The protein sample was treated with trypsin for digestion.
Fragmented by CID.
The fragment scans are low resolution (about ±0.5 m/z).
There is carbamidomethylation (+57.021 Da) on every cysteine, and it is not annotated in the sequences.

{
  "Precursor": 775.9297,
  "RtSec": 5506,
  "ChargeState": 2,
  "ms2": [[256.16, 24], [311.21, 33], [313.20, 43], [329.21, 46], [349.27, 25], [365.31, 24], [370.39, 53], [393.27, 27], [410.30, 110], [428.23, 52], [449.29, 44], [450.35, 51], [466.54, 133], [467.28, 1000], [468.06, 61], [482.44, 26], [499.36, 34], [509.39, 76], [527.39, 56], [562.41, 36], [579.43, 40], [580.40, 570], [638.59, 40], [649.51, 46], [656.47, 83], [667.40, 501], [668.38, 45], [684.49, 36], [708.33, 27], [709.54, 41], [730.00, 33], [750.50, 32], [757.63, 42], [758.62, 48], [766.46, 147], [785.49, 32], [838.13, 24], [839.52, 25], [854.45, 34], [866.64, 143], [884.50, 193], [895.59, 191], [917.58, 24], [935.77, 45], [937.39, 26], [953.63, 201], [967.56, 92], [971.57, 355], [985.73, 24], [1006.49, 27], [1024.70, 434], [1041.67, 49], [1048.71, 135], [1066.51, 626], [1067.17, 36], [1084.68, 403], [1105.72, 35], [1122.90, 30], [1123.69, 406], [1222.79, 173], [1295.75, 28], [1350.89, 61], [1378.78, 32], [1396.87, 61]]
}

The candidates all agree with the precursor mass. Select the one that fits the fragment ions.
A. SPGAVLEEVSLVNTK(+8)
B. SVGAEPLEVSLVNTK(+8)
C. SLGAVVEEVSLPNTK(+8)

Answer: C (SLGAVVEEVSLPNTK(+8)).

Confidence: confident
Peak assignments:
467.28 → y(4)
580.40 → y(5)
667.40 → y(6)
1024.70 → y(9)
1123.69 → y(10)
1084.68 → b(11)
971.57 → b(10)
953.63 → b(10)-18
884.50 → b(9)
895.59 → y(8)
1222.79 → y(11)
766.46 → y(7)
866.64 → b(9)-18
410.30 → b(5)-18
656.47 → b(7)
509.39 → b(6)-18
1396.87 → b(14)
1350.89 → y(13)
527.39 → b(6)
370.39 → y(3)
428.23 → b(5)
450.35 → y(4)-17
649.51 → y(6)-18
329.21 → b(4)
668.38 → y(6) iso1
449.29 → y(4)-18
1105.72 → y(10)-18
499.36 → a(6)
311.21 → b(4)-18
785.49 → b(8)
1378.78 → b(14)-18
1295.75 → b(13)
256.16 → y(2)